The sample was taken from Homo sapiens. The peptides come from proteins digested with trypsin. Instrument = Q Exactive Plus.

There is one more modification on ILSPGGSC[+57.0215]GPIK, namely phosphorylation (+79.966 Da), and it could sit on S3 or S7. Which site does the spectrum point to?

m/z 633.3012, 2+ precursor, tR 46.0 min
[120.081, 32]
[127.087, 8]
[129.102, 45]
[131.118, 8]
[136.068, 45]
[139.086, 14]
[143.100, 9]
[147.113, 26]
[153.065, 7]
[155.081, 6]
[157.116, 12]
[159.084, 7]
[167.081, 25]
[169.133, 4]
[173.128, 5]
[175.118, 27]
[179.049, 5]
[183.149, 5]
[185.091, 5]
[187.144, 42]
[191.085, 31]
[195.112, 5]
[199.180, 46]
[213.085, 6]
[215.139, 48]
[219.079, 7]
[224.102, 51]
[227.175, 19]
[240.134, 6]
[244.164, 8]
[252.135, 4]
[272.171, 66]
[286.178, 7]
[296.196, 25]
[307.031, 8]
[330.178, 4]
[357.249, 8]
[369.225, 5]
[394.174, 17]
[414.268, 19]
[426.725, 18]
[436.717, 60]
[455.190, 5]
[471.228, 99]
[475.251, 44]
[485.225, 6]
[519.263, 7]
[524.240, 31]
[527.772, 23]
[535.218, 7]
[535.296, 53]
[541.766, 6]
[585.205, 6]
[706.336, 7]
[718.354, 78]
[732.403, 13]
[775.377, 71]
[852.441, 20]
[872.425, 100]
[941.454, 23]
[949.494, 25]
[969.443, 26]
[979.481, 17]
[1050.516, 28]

The peptide is ILS[+79.9663]PGGSC[+57.0215]GPIK; the site is S3. y7 at 718.354, y8 at 775.377 and y9 at 872.425 will fit S3 but will not fit S7.

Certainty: 99%
Peak labels: 127.087: int PG-CO, 129.102: y1-H2O, 147.113: y1, 155.081: int PG, 199.180: a2, 227.175: b2, 296.196: b3-H3PO4, 357.249: y3, 394.174: b3, 414.268: y4, 436.717: y9²⁺, 471.228: y10-H3PO4²⁺, 527.772: y11-H3PO4²⁺, 718.354: y7, 775.377: y8, 872.425: y9, 941.454: y10-H3PO4